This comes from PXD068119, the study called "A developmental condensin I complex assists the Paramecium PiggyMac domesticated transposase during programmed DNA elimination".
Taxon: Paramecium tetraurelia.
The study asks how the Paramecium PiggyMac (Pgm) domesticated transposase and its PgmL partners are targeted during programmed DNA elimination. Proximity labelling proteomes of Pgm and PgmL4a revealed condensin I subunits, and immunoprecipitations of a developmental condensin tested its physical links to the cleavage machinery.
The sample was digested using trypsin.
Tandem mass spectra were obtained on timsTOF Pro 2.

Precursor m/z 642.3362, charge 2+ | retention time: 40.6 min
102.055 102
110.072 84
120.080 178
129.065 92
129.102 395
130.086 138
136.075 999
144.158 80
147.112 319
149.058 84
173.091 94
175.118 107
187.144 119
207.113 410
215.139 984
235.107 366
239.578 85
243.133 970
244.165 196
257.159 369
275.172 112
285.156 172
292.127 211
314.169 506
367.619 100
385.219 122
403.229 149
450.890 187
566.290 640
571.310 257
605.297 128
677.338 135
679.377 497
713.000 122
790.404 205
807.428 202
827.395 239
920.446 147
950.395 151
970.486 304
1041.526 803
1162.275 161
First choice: IEAYQLYQQK
ID confidence: 0.99
Lower-ranked matches: n/a
Precursor mass error: +1.6 ppm
Intensity explained: 76%
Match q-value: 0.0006
Observed mass: 1282.658 Da
Residues whose order the peaks leave open: I1-E2
What each peak is:
ion	m/z
immonium Y	136.08
a2	215.14
b2	243.13
y8	1041.53
y4	566.29
b3	314.17
y5	679.38
internal AY-CO	207.11
y1-H2O	129.10
y2-H2O	257.16
internal AY	235.11
y1	147.11
y7	970.49
internal YQ	292.13
y6-NH3	790.40
y6	807.43
y3	403.23
y1-NH3	130.09
b5	605.30
y3-H2O	385.22
y2	275.17
immonium E	102.06